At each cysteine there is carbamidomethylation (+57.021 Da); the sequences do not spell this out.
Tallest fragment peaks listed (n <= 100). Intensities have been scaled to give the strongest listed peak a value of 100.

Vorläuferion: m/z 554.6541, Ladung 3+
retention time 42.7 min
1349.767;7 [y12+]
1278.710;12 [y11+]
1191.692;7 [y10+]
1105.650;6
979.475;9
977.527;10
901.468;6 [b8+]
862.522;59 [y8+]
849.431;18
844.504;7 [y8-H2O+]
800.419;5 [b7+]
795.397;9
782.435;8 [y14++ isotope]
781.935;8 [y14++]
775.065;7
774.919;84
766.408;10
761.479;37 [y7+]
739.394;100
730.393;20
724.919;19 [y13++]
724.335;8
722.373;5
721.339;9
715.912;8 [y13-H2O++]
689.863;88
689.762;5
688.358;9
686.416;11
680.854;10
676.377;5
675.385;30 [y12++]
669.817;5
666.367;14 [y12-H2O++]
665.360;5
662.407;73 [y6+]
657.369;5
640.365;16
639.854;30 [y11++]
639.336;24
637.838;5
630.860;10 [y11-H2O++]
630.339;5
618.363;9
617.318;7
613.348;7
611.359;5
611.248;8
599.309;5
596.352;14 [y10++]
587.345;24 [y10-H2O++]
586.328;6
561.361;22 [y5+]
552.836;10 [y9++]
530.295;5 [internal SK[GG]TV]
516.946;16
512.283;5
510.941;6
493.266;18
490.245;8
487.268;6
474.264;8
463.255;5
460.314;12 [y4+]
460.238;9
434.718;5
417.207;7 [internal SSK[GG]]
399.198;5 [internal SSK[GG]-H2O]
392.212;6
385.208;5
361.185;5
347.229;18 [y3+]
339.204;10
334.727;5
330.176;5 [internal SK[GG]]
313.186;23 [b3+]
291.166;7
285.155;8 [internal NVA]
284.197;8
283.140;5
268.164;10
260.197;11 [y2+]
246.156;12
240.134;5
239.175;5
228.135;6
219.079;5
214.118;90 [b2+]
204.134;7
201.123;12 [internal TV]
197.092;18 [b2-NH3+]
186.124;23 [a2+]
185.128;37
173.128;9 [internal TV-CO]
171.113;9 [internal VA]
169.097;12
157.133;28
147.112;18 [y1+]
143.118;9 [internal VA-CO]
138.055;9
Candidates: {"VNVASSK[GG]TVTTLSIK": "99%"}
PTMs: a diglycine remnant of ubiquitin on K7
Error: +2.7 ppm
Species: Mus musculus
Neutral mass: 1660.940 Da

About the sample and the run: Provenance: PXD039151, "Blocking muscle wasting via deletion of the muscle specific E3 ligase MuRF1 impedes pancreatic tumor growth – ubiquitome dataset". Origin (species): Mus musculus. The sample: material: tibialis anterior muscle (pooled); extract: diGly (K-ε-GG) ubiquitin remnant peptide enrichment. The digesting enzyme was trypsin. Instrument = Orbitrap Fusion Lumos; fragmentation = HCD.